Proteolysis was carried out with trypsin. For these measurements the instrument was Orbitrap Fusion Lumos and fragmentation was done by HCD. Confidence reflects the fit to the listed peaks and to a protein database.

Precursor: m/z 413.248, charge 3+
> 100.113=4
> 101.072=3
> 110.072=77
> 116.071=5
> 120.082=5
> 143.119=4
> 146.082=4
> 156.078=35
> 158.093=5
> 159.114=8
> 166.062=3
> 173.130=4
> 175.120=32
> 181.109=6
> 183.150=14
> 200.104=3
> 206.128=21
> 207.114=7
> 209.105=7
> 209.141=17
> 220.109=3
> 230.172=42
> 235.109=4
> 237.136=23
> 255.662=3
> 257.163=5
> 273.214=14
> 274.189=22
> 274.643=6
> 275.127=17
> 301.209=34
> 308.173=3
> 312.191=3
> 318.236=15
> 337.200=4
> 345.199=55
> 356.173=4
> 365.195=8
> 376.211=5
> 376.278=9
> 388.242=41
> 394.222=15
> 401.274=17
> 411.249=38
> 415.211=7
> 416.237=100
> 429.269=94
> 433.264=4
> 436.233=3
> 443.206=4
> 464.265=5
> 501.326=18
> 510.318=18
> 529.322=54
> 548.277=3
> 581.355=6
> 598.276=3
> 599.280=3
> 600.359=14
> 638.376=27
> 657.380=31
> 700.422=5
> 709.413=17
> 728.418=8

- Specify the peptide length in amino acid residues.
  10 residues long.

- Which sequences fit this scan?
  * [TMT6plex]-DAIAGAVHVR | 99%

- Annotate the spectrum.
  110.072 (Imm-H); 158.093 (y1-NH3); 175.120 (y1); 200.104 (internal AGA); 206.128 (y3^2+); 209.141 (internal VH-CO); 230.172 (intact tag); 237.136 (internal VH); 255.662 (y4^2+); 257.163 (y2-NH3); 274.189 (y2); 308.173 (internal AVH); 345.199 (b1); 365.195 (internal GAVH); 388.242 (a2); 394.222 (y3-NH3); 411.249 (y3); 416.237 (b2); 501.326 (a3); 510.318 (y4); 529.322 (b3); 581.355 (y5); 600.359 (b4); 638.376 (y6); 657.380 (b5); 700.422 (a6); 709.413 (y7); 728.418 (b6)

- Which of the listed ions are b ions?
  b1, b2, b3, b4, b5 and b6.